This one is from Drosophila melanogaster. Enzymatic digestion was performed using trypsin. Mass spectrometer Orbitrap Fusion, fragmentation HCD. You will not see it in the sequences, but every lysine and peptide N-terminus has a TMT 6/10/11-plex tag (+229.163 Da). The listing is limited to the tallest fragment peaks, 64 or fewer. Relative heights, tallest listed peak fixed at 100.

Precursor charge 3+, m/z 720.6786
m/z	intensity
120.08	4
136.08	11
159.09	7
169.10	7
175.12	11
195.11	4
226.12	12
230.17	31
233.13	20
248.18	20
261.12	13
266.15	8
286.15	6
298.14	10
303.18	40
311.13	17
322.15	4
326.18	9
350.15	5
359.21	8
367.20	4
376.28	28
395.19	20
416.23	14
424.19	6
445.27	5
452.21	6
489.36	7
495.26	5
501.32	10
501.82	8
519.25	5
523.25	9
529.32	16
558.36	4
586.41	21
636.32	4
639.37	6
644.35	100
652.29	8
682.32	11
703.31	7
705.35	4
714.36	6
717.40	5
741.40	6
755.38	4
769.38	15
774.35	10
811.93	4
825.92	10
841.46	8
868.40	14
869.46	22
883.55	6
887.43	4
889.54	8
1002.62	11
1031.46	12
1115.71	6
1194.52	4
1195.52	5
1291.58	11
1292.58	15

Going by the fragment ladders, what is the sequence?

The precursor at m/z 720.6786 with charge 3+ has a neutral mass of 2159.014 Da.

The y ladder begins at 19.018 (water plus a proton) and is read from the C-terminus:
y1 175.12: +156.10 = R
y2 303.18: +128.06 = Q
y4 519.25: +216.07 = a gap consistent with D + T, or E + S
y5 682.32: +163.07 = Y
y6 868.40: +186.08 = W
y7 1031.46: +163.06 = Y
y8 1194.52: +163.06 = Y
y9 1291.58: +97.06 = P
Taking the last y ion from MH+ leaves 868.44 = unidentified residues

b ladder (N-terminus first), start = proton (1.007):
b1 359.21: +358.20 = E with the terminal +229.16
b2 416.23: +57.02 = G
b3 529.32: +113.09 = L/I
b4 644.35: +115.03 = D
b5 741.40: +97.05 = P
b6 869.46: +128.06 = Q

Putting the steps together: EGLDPQPYYWY{216.07}QR. This is not a full sequence. L stands for leucine or isoleucine, which have the same mass.

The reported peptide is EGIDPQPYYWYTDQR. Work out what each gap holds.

TD weighs 216.075, for the gap of 216.07.
The whole peptide comes to 2159.016 Da, against 2159.014 measured.

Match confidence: 99%
Annotation: 644.35 [b4], 303.18 [y2], 230.17 [whole tag], 869.46 [b6], 233.13 [int(PY-28)], 529.32 [b3], 1292.58 [y9 13C], 416.23 [b2], 868.40 [y6], 261.12 [int(PY)], 1031.46 [y7], 226.12 [int(PQ)], 682.32 [y5], 136.08 [immonium Y], 175.12 [y1], 1291.58 [y9], 501.32 [a3], 841.46 [a6], 359.21 [b1], 159.09 [immonium W], 424.19 [int(PYY)], 741.40 [b5], 286.15 [y2-17], 519.25 [y4], 1195.52 [y8 13C], 350.15 [int(YW)], 322.15 [int(YW-28)], 1194.52 [y8]